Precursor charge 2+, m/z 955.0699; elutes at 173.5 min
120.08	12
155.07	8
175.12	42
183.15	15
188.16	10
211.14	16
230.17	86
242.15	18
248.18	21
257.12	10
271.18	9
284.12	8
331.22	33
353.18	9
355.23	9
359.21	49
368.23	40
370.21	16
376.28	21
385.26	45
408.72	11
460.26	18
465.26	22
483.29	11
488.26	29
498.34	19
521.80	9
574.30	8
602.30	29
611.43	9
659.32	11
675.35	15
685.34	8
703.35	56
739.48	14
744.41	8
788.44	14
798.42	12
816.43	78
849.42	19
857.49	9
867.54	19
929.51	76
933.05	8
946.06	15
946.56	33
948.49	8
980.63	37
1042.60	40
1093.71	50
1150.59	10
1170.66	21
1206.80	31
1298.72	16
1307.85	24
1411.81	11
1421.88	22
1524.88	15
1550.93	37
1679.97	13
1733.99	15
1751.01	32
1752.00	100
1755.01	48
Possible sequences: {"[TMT6plex]-EENTIILQQLLPLR": "very high"}
Modified residues: a TMT 6/10/11-plex tag on the N-terminus
Calculated monoisotopic mass: 1908.1247 Da
Intensity explained: 73%
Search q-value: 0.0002
Protein match: Neurolysin, mitochondrial (NLN, Q9BYT8)
Residues: 274-287
Stretches of unproven order: P12-L13
Labelled peaks: 175.12 = y1, 183.15 = int. LP-CO, 211.14 = int. LP, 230.17 = whole tag, 242.15 = int. LQ, 257.12 = int. QQ, 271.18 = y2-NH3, 331.22 = a1, 355.23 = int. ILQ, 359.21 = b1, 368.23 = y3-NH3, 370.21 = int. LQQ, 385.26 = y3, 460.26 = a2, 483.29 = int. ILQQ, 488.26 = b2, 498.34 = y4, 574.30 = a3, 602.30 = b3, 611.43 = y5, 675.35 = a4, 685.34 = b4-H2O, 703.35 = b4, 739.48 = y6, 798.42 = b5-H2O, 816.43 = b5, 867.54 = y7, 929.51 = b6, 946.06 = p-H2O 2+, 946.56 = p-NH3 2+, 980.63 = y8, 1042.60 = b7, 1093.71 = y9, 1170.66 = b8, 1206.80 = y10, 1298.72 = b9, 1307.85 = y11, 1411.81 = b10, 1421.88 = y12, 1524.88 = b11, 1550.93 = y13

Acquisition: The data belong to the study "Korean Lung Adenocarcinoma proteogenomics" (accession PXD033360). The sample was prepared from Homo sapiens. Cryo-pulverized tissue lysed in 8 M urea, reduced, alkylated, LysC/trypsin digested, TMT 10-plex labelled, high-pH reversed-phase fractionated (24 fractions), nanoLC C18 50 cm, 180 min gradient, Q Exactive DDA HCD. Recorded for this sample: material: lung tissue; clinical group: never-smoker lung adenocarcinoma without EGFR or ALK alteration; extract: tryptic peptides, high-pH reversed-phase fraction, global proteome; fraction: 9. Peptides were produced with trypsin as the protease. Fragmentation: HCD; instrument: Q Exactive.